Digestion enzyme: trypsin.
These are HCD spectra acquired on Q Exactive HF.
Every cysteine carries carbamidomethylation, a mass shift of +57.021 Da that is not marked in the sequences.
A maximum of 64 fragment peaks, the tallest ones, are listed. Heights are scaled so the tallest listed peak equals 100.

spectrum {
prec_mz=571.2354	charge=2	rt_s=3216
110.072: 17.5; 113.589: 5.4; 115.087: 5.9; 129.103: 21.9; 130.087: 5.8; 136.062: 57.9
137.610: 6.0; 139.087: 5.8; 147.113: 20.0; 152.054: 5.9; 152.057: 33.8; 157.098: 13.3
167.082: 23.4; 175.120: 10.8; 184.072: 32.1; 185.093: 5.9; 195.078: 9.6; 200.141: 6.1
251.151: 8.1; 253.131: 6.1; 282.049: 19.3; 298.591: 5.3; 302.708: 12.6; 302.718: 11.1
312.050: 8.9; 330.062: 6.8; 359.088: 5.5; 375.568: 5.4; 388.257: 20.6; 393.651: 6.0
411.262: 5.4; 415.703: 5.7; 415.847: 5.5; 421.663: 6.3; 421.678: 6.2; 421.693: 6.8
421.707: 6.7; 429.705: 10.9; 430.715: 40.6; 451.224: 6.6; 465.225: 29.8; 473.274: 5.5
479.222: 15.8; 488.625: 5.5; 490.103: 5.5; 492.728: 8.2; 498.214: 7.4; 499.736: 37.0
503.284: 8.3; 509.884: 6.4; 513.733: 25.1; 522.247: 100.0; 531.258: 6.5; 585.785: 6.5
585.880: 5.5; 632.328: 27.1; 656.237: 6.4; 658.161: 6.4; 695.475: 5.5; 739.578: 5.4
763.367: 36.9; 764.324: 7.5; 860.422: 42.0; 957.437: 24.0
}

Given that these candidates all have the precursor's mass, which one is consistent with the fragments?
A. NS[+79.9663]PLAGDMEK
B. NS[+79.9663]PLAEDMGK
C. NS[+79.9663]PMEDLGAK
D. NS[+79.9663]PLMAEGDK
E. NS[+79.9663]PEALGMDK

Chosen: C (NS[+79.9663]PMEDLGAK).

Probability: 0.99
Labelled peaks:
mz,ion
522.247,parent-H3PO4++
860.422,y8
430.715,y8++
763.367,y7
184.072,b2-H3PO4
465.225,y9-H3PO4++
632.328,y6
129.103,y1-H2O
388.257,y4
147.113,y1
282.049,b2
503.284,y5
421.707,y8-H2O++
656.237,b6-H3PO4
200.141,y2-H2O
130.087,y1-NH3